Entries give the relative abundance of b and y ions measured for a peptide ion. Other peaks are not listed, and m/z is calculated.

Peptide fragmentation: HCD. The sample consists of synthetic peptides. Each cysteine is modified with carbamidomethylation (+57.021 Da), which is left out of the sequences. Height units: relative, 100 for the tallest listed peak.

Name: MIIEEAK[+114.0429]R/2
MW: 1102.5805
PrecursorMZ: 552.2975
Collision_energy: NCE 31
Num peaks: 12
175.119 7 y(1)
245.132 38 b(2)
358.216 4 b(3)
417.257 4 y(2)
430.235 8 y(6)++
486.777 2 y(7)++
487.258 3 b(4)
488.294 12 y(3)
617.337 32 y(4)
746.379 64 y(5)
859.463 100 y(6)
972.547 9 y(7)

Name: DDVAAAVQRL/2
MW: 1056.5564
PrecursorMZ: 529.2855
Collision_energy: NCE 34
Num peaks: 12
132.102 18 y(1)
231.061 100 b(2)
288.203 16 y(2)
330.130 84 b(3)
401.167 26 b(4)
416.262 36 y(3)
472.204 10 b(5)
515.330 47 y(4)
586.367 77 y(5)
657.404 98 y(6)
728.441 98 y(7)
827.510 8 y(8)

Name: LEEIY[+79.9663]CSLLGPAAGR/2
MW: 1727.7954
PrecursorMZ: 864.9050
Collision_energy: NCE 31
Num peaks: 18
175.119 3 y(1)
232.140 15 y(2)
243.134 36 b(2)
303.178 8 y(3)
372.177 38 b(3)
374.215 3 y(4)
471.267 30 y(5)
485.261 7 b(4)
528.289 100 y(6)
641.373 37 y(7)
728.290 2 b(5)
754.457 13 y(8)
841.489 25 y(9)
975.353 2 b(7)
1001.520 39 y(10)
1088.437 5 b(8)
1244.549 47 y(11)
1357.633 12 y(12)